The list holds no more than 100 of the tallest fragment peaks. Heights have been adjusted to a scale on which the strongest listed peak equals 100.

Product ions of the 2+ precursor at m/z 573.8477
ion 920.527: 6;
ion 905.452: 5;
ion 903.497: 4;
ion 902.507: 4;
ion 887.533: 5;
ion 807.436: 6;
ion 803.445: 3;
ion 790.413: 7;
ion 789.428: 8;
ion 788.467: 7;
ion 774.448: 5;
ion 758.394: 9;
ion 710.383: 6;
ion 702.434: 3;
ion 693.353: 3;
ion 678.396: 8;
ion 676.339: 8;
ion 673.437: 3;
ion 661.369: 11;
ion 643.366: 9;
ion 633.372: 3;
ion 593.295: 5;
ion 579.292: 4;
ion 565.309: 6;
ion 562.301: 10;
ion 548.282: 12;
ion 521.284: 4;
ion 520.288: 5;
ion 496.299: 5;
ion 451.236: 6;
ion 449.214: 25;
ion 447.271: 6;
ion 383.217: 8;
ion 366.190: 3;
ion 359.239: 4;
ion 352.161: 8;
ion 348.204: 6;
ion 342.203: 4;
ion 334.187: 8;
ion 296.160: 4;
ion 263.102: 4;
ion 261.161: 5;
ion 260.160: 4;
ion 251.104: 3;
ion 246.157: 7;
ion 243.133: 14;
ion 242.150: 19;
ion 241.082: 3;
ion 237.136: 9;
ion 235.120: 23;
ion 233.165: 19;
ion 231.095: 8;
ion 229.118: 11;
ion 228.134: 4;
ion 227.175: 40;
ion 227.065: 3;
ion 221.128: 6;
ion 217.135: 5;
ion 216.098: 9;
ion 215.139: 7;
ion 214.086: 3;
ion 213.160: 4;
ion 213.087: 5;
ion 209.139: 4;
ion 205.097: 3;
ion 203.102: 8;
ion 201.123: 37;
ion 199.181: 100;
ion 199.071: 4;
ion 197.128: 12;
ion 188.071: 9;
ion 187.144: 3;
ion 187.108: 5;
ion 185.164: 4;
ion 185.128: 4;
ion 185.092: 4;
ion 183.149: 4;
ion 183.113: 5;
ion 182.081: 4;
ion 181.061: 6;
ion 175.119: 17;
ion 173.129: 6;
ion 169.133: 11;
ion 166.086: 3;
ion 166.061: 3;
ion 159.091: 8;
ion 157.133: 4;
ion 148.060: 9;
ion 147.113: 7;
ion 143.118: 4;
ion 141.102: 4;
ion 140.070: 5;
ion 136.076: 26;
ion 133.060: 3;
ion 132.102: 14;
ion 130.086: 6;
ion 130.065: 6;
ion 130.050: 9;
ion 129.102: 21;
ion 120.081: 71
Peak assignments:
| m/z | ion |
|---|---|
| 132.102 | y1 |
| 260.160 | y2 |
| 710.383 | y6 |
| 807.436 | y7 |
| 920.527 | y8 |
| 227.175 | b2 |
| 673.437 | b6 |
| 788.467 | b7 |
| 887.533 | b8 |
| 242.150 | y2-H2O |
| 243.133 | y2-NH3 |
| 342.203 | y3-NH3 |
| 693.353 | y6-NH3 |
| 789.428 | y7-H2O |
| 790.413 | y7-NH3 |
| 902.507 | y8-H2O |
| 903.497 | y8-NH3 |
| 199.181 | a2 |
| 334.187 | PHV internal |
| 348.204 | LPH internal |
| 352.161 | HVD internal |
| 447.271 | LPHV internal |
| 449.214 | PHVD internal |
| 548.282 | PHVDV internal |
| 676.339 | PHVDVQ internal |
Peptide: LILPHVDVQL (confidence 99%)
Molecular formula: C54H91N13O14
Mass error: +0.0 ppm
Explained intensity: 36%
Measured neutral mass: 1145.681 Da
Cleavage: one end was not made by the enzyme

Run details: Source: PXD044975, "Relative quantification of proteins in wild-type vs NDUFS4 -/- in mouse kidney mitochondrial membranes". Sampled organism(s): Mus musculus. Proteins were proteolysed with trypsin. Peptides were fragmented with HCD and the spectra were recorded on Q Exactive HF.